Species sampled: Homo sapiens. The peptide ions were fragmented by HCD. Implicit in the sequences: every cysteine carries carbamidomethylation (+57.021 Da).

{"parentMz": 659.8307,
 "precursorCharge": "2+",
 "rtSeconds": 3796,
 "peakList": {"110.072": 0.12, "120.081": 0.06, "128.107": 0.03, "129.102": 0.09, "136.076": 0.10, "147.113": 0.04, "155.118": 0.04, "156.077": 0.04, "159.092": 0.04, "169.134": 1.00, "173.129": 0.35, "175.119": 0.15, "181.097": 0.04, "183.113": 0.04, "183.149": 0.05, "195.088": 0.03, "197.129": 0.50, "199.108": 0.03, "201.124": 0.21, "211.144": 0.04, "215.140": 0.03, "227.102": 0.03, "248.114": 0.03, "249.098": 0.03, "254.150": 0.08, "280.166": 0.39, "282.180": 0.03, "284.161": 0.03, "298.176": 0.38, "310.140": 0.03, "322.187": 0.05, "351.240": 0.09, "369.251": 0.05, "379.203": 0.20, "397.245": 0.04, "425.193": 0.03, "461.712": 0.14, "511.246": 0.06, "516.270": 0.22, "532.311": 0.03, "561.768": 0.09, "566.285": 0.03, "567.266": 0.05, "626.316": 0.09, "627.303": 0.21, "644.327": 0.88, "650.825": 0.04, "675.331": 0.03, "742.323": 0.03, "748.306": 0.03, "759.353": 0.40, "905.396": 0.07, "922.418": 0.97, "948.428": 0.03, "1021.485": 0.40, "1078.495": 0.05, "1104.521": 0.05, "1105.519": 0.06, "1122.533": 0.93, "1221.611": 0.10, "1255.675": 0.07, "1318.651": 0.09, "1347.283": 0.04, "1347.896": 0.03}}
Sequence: PVTVYDQHGFR (prob. 99%)
Chemical formula: C60H87N17O17; Calculated monoisotopic mass: 1317.6466 Da; Mass error: +0.2 ppm; Protein: ADP-ribosylation factor-binding protein GGA1 (GGA1, Q9UJY5); Residues: 514-524; Taxon: Homo sapiens; Order not shown by the fragments: H8-G9
Annotated peaks:
- 110.072: Imm-H
- 120.081: Imm-F
- 136.076: Imm-Y
- 169.134: a2
- 173.129: int VT-CO
- 175.119: y1
- 183.113: int VT-H2O
- 195.088: int HG
- 197.129: b2
- 201.124: int VT
- 280.166: b3-H2O
- 298.176: b3
- 322.187: y2
- 369.251: a4
- 397.245: b4
- 461.712: y7++
- 511.246: y8++
- 516.270: y4
- 561.768: y9++
- 627.303: y5-NH3
- 644.327: y5
- 650.825: prec-H2O++
- 675.331: b6
- 742.323: y6-NH3
- 759.353: y6
- 905.396: y7-NH3
- 922.418: y7
- 1021.485: y8
- 1104.521: y9-H2O
- 1105.519: y9-H2O M+1
- 1122.533: y9
- 1221.611: y10
- 1318.651: prec